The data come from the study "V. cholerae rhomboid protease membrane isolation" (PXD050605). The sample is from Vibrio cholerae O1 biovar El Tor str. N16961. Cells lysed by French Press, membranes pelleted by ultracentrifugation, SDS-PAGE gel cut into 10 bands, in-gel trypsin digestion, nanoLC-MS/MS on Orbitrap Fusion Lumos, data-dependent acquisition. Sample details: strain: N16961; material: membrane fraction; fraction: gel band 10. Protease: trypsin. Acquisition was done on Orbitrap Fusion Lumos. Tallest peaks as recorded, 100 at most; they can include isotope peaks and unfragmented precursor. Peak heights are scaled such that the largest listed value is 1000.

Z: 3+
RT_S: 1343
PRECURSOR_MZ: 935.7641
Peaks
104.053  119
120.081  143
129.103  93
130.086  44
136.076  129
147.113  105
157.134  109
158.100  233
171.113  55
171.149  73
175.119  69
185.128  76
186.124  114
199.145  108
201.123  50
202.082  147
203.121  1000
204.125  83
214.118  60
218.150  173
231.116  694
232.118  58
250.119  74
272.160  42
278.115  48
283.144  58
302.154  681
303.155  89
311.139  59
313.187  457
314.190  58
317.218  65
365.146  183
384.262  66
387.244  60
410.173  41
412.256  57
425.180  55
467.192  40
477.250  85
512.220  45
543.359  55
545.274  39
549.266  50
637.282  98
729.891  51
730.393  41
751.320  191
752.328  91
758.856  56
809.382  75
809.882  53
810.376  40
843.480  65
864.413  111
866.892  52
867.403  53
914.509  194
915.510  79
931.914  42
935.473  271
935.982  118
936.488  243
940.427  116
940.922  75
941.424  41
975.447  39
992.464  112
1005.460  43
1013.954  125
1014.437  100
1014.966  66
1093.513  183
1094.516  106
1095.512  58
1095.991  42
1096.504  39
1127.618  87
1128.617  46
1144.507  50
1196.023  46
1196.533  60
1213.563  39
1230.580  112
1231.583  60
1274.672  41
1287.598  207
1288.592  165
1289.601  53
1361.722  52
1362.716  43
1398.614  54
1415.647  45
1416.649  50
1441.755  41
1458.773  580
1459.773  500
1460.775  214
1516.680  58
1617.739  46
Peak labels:
* 147.113 = y1 +K
* 218.150 = y2 +A
* 317.218 = y3 +V
* 477.250 = y4 +C[Carbamidomethyl]
* 637.282 = y5 +C[Carbamidomethyl]
* 751.320 = y6 +N
* 864.413 = y7 +I
* 992.464 = y8 +Q
* 1093.513 = y9 +T
* 1230.580 = y10 +H
* 1287.598 = y11 +G
* 1415.647 = y12 +Q
* 1516.680 = y13 +T
* 758.856 = y13++
* 1617.739 = y14 +T
* 809.382 = y14++
* 866.892 = y15++ +D
* 940.427 = y16++ +F
* 1013.954 = y17++ +F
* 1196.023 = y20++ +SNY
* 231.116 = b2 +MV
* 302.154 = b3 +A
* 129.103 = y1-H2O
* 130.086 = y1-NH3
* 201.123 = y2-NH3
* 975.447 = y8-NH3
* 1213.563 = y10-NH3
* 1398.614 = y12-NH3
* 931.914 = y16-NH3++
* 1005.460 = y17-NH3++
* 203.121 = a2
* 157.134 = internal AL-CO
* 171.113 = internal VA
* 185.128 = internal AL
* 202.082 = internal SN
* 250.119 = internal NY-CO
* 272.160 = internal ALS
* 278.115 = internal NY
* 283.144 = internal YF-CO
* 311.139 = internal YF
* 365.146 = internal SNY
* 410.173 = internal FFD
* 425.180 = internal NYF
* 104.053 = Imm-M
* 120.081 = Imm-F
* 136.076 = Imm-Y
* 204.125 = a2 13C
* 232.118 = b2 13C
* 303.155 = b3 13C
* 752.328 = y6 13C
* 809.882 = y14++ 13C
* 810.376 = y14++ 13C2
* 940.922 = y16++ 13C
* 941.424 = y16++ 13C2
* 1094.516 = y9 13C
* 1095.512 = y9 13C2
* 1196.533 = y20++ 13C
* 1231.583 = y10 13C
* 1288.592 = y11 13C
* 1289.601 = y11 13C2
* 1416.649 = y12 13C
Rank 1: MVALSNYFFDTTQGHTQINC[Carbamidomethyl]C[Carbamidomethyl]VAK, probability 99%
Modifications: carbamidomethylation on C20 and carbamidomethylation on C21; Chemical formula: C121H185N33O38S3; Error: -0.6 ppm; Backbone bonds with an ion: 20 of 23; Organism: Vibrio cholerae; Precursor neutral mass: 2804.270 Da; Order taken from the database: M1-V2, S5-Y7
Looks chimeric with: VVNVPSFNVAANDVVAVR [z=2] - y1 175.119, b2 199.145, b3 313.187, b4 412.256, y5 543.359, y9 914.509, y11 1127.618, y13 1361.722, y14 1458.773